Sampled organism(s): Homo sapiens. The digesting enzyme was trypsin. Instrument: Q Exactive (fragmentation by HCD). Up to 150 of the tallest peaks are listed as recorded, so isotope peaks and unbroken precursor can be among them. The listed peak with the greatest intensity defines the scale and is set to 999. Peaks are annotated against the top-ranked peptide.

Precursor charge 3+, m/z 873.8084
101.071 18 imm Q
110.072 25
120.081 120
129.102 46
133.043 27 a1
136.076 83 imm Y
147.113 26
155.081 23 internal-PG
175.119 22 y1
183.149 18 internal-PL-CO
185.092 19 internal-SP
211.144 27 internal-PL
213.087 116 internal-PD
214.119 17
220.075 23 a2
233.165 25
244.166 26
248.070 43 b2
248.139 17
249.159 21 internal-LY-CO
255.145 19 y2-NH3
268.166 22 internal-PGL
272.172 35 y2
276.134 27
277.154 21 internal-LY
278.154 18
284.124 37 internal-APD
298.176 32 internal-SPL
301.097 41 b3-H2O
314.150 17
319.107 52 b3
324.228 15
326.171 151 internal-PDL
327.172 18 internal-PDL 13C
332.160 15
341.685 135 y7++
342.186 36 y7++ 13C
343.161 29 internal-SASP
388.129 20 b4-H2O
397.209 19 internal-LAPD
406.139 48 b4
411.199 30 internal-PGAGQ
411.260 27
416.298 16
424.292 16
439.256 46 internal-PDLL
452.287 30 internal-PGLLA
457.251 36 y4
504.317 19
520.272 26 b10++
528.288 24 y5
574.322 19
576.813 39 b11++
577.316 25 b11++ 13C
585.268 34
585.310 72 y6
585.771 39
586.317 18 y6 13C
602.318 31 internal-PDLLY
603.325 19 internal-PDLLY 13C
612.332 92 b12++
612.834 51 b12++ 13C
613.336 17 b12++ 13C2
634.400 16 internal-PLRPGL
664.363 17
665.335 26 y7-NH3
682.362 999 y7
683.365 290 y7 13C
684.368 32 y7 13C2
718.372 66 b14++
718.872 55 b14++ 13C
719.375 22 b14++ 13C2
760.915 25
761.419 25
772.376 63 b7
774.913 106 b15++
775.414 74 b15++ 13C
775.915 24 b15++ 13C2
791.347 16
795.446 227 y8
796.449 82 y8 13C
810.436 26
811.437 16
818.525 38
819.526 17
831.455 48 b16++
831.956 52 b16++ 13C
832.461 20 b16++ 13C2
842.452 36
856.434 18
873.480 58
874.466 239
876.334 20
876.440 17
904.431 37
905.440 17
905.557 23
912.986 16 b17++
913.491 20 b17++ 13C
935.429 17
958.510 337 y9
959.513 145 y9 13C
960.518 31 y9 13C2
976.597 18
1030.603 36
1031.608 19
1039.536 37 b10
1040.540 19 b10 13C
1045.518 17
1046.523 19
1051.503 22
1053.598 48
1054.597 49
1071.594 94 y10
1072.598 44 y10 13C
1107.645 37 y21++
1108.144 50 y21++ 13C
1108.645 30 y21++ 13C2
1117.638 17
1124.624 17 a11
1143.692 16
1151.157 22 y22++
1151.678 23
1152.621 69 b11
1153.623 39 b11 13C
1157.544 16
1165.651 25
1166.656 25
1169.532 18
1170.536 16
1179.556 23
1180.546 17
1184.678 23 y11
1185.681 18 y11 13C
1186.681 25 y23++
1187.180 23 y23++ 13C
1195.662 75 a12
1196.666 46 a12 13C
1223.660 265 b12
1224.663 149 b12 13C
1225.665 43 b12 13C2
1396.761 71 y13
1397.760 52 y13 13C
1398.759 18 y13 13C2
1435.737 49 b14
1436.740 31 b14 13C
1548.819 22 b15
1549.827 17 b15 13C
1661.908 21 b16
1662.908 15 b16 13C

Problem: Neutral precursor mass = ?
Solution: Neutral mass = 3 × (m/z − 1.00728) = 2618.403 Da.

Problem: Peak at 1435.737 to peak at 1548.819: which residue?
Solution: The difference is 113.082, which corresponds to leucine or isoleucine (L/I), residue mass 113.084.

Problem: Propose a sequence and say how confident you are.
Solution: C[+57.0215]SASPLRPGLLAPDLLYLPGAGQPR
Confidence: very high, 99%

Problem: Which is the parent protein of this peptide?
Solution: Isoform 3 of Obscurin (OBSCN, Q5VST9-3), residues 6264 to 6288.